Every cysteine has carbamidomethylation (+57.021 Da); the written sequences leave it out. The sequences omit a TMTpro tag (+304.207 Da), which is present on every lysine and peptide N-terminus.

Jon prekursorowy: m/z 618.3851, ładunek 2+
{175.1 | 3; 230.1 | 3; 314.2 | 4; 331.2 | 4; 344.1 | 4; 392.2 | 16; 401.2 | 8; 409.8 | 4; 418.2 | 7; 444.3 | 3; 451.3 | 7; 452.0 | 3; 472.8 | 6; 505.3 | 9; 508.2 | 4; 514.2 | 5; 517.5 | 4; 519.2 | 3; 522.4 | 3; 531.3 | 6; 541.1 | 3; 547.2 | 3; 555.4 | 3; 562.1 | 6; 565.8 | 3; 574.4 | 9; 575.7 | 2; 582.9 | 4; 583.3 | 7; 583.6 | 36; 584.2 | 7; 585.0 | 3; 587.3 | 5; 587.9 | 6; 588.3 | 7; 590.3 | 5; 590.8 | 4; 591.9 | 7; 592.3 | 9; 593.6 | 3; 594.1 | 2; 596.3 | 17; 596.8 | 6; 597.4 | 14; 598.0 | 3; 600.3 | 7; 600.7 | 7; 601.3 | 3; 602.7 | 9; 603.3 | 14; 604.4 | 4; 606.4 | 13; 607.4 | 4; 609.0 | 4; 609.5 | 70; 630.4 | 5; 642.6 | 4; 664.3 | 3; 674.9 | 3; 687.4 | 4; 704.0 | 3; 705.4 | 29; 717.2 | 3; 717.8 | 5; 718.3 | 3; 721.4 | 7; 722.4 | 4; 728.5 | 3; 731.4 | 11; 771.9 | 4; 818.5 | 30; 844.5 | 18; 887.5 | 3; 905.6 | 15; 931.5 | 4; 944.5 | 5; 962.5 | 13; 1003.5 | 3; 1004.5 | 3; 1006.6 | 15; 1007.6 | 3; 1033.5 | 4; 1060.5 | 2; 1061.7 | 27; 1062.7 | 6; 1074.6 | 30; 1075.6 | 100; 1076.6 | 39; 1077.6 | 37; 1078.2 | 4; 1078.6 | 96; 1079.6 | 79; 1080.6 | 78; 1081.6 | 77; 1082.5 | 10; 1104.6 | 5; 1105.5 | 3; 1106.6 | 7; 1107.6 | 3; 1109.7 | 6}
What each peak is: 609.5 is precursor-H2O++, 818.5 is b5, 705.4 is b4, 1061.7 is b8, 844.5 is y8, 392.2 is b1, 905.6 is b6, 962.5 is b7, 606.4 is b3, 731.4 is y7, 505.3 is b2, 401.2 is y4-NH3, 418.2 is y4, 588.3 is b3-H2O, 1062.7 is b8 iso1, 531.3 is y5, 630.4 is y6, 944.5 is b7-H2O, 331.2 is y3, 687.4 is b4-H2O, 314.2 is y3-NH3, 607.4 is b3 iso1, 175.1 is y1, 887.5 is b6-H2O
Peptide call: SLTVISGVR
Confidence: about even
Other contenders: SITVISGVR (about even)
Leucine and isoleucine cannot be told apart here.
Measured neutral mass: 1234.756 Da

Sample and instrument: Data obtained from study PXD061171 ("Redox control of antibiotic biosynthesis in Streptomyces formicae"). The sample is from Streptomyces formicae. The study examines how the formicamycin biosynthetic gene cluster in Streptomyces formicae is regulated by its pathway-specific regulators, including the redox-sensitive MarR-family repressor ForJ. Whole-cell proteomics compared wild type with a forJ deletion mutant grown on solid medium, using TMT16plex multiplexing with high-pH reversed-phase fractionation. Recorded for this sample: material: whole-cell biomass; medium: SFM agar; time: 5 days growth. Proteins were cut into peptides with trypsin. Spectra from Orbitrap Eclipse, fragmentation method CID. Fragment masses are of low resolution, good to about 0.5 m/z.